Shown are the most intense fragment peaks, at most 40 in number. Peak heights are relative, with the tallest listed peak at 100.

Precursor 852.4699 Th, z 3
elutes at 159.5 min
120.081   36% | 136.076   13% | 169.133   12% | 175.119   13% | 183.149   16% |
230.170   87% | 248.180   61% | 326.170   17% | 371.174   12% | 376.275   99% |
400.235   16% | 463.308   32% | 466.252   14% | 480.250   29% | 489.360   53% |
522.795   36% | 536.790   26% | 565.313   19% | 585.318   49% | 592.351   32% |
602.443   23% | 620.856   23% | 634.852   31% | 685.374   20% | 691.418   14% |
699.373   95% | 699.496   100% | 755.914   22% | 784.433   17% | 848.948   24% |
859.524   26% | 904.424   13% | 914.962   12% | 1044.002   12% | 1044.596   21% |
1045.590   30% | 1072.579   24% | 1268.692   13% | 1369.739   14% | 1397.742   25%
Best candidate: (+229.16)-GNRLEC(+57.02)LPVELGEC(+57.02)PLLK(+229.16) (confidence 0.90)
Molecular formula: C106[13C]8H193N27[15N]2O32S2
Monoisotopic mass: 2554.4017 Da
Mass error: -5.4 ppm
Share of listed intensity explained: 68%
Bond coverage: 13 of 17
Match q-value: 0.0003
Taxon: Homo sapiens
Measured neutral mass: 2554.388 Da
Order not fixed by the main ion series: G1-E5
Explained peaks:
y4 699.496
y1 376.275
b10²⁺ 699.373
tag ion 230.170
y2 489.360
b8²⁺ 585.318
b9²⁺ 634.852
y7 1045.590
b6²⁺ 480.250
b7²⁺ 536.790
y5 859.524
b10 1397.742
b7 1072.579
b13²⁺ 848.948
y3 602.443
b11²⁺ 755.914
b12²⁺ 784.433
PVE internal 326.170
b5²⁺ 400.235
a10 1369.739
b9 1268.692
C(+57.02)LP internal 371.174

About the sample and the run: The sample was taken from Homo sapiens. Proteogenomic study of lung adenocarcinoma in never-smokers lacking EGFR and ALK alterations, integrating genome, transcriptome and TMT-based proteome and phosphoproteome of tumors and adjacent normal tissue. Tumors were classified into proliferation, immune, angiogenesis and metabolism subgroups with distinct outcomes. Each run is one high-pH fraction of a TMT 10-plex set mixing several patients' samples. Experimental condition: material: lung tissue; clinical group: never-smoker lung adenocarcinoma without EGFR or ALK alteration; extract: tryptic peptides, high-pH reversed-phase fraction, global proteome; fraction: 20. Digestion was done with trypsin. Data were collected with HCD fragmentation on Q Exactive.